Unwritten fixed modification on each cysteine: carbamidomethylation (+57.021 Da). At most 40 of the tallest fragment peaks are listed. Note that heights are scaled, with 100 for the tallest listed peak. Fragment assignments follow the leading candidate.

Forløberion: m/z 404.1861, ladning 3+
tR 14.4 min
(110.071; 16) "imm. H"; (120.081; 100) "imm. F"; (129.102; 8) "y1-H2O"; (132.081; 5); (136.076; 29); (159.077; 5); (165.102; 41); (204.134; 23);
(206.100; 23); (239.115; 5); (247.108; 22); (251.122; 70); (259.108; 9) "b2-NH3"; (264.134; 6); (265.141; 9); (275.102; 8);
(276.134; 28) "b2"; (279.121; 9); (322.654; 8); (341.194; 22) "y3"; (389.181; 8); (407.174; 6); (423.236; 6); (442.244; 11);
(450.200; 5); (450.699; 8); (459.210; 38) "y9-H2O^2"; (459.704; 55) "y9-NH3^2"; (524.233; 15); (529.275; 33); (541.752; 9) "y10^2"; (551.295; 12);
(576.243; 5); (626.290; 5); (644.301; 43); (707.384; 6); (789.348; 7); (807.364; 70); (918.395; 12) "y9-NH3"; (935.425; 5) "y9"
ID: QFDSSTFGGHK
Match confidence: likely, 80%

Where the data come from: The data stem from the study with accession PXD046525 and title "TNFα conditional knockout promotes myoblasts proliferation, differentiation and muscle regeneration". Sample organism: Mus musculus. Proteins were subjected to digestion with trypsin. The instrument in this experiment was Orbitrap Exploris 480; ions were fragmented by HCD.